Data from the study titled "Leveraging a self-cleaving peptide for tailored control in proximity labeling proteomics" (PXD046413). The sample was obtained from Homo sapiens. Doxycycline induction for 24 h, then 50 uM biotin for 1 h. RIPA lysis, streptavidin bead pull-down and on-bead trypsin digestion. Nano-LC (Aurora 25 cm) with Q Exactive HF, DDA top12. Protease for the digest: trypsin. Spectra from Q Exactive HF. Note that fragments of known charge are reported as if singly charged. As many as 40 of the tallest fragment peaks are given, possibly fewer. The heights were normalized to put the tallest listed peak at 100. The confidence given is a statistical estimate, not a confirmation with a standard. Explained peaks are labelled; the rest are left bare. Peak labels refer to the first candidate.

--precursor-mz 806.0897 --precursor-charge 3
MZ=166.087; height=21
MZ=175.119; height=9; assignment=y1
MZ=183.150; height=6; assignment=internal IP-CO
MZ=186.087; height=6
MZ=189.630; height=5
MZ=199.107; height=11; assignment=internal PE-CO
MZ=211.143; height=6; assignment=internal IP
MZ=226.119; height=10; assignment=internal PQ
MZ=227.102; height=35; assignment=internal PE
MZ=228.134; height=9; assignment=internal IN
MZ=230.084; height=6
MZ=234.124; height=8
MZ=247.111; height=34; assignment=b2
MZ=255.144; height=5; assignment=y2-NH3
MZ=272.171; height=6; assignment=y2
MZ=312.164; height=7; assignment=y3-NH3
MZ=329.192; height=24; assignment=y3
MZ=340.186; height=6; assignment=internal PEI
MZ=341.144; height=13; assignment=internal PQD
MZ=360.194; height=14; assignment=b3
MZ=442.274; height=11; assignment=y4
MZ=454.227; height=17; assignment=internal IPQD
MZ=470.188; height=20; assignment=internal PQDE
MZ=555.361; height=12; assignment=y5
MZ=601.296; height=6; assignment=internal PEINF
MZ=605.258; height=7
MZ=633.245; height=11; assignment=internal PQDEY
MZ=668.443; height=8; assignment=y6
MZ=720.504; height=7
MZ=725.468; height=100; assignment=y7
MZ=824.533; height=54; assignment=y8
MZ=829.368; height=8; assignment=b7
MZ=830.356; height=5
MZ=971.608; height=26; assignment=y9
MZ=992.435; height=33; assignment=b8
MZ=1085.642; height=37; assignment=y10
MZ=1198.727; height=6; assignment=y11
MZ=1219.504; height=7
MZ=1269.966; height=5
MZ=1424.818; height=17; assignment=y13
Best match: VM[Oxidation]IPQDEYPEINFVGLLIGPR (99%)
Modified residues: oxidation on M2
Elemental formula: C111H174N26O32S
Bonds covered: 15 of 20
Precursor neutral mass: 2415.247 Da
Order taken from the database: V1-M2, P4-E7, P9-E10